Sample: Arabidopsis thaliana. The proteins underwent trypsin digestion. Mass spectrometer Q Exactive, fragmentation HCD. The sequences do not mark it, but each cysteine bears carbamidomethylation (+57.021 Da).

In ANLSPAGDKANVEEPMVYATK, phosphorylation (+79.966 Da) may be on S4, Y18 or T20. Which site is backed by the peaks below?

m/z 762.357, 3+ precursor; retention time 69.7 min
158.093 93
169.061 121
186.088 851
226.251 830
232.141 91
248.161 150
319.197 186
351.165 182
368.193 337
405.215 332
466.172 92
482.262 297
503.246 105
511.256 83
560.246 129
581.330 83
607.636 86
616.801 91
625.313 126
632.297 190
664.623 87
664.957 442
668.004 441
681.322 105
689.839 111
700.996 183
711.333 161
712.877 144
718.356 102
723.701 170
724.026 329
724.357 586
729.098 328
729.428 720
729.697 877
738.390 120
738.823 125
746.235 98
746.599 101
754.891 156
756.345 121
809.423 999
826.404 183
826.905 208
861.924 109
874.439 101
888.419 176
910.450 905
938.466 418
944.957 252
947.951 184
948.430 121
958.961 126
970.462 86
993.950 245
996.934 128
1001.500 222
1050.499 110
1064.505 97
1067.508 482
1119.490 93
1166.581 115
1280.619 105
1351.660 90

For y7 at 809.423, y17²⁺ at 910.450 and y9 at 1067.508, S4 gives a match and placement on Y18 gives none. S4, not T20, is consistent with y7 at 809.423, y17²⁺ at 910.450 and y9 at 1067.508. The site is S4: ANLS[+79.9663]PAGDKANVEEPMVYATK.

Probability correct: 99%
Fragment ions:
809.423 y7
910.450 y17²⁺
729.697 parent-H3PO4³⁺
186.088 b2
1067.508 y9
938.466 y8
368.193 b4-H3PO4
405.215 y7²⁺
482.262 y4
944.957 y18-H3PO4²⁺
993.950 y18²⁺
1001.500 y19-H3PO4²⁺
826.905 y15²⁺ 13C
632.297 y11-NH3²⁺
319.197 y3
826.404 y15²⁺
248.161 y2
560.246 b11²⁺
625.313 b13-H3PO4²⁺
738.823 b14²⁺
169.061 b2-NH3
1166.581 y10
689.839 b14-H3PO4²⁺
1050.499 y19²⁺
861.924 y16²⁺
1280.619 y11
158.093 a2
1119.490 b11
466.172 b4
1351.660 y12
970.462 b19-H3PO4²⁺
511.256 b11-H3PO4²⁺
581.330 y5